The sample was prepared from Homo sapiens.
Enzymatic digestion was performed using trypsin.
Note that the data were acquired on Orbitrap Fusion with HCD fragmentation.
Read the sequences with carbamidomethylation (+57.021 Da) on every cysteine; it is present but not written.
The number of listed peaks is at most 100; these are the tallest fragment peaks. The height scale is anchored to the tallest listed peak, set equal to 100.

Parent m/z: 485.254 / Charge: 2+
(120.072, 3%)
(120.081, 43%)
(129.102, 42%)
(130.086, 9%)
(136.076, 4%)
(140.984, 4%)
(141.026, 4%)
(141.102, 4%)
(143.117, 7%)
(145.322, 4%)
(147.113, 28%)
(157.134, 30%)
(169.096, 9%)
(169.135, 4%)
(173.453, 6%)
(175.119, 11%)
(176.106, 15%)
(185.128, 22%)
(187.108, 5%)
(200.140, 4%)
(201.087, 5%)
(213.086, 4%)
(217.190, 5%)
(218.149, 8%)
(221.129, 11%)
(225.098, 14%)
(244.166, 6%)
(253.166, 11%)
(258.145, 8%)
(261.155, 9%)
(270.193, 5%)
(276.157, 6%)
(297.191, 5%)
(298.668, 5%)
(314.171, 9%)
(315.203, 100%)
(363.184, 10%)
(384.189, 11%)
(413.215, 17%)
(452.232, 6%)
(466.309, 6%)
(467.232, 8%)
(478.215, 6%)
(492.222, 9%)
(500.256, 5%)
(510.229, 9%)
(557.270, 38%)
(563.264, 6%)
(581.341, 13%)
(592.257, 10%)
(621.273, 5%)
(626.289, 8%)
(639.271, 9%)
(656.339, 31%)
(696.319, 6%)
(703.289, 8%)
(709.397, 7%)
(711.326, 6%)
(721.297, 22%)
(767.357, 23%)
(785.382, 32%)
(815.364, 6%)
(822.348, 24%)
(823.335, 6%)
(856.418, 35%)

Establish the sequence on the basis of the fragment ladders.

The precursor, m/z 485.254 with charge state 2+, has neutral mass 968.493 Da.

Series: y; read from: C-terminus; start: water plus a proton (19.018):
y1 147.113: +128.095 = K
y2 276.157: +129.044 = E
y3 413.215: +137.058 = H
y5 557.270: +144.055 = possibly G + S (order not shown)
y6 656.339: +99.069 = V
y7 785.382: +129.043 = E
y8 856.418: +71.036 = A
The last y ion falls 113.08 short of MH+, which corresponds to L/I

Starting from a proton (1.007), the b series reads from the N-terminus:
b2 185.128: +184.121 = possibly A + L/I (order not shown)
b3 314.171: +129.043 = E

The steps fix LAEV[gap 144.055]HEK, where a mass stands for residues that they leave open. Read L as L or I.

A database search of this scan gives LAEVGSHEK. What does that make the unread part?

- GS: calculated 144.053, observed 144.055
Calculated mass 968.493 Da; observed 968.493 Da.

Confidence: 99%
Peak identities: 129.102 = y1-H2O, 557.270 = y5, 856.418 = y8, 785.382 = y7, 656.339 = y6, 157.134 = a2, 147.113 = y1, 185.128 = b2, 413.215 = y3, 384.189 = y7-H2O²⁺, 314.171 = b3, 130.086 = y1-NH3, 258.145 = y2-H2O, 276.157 = y2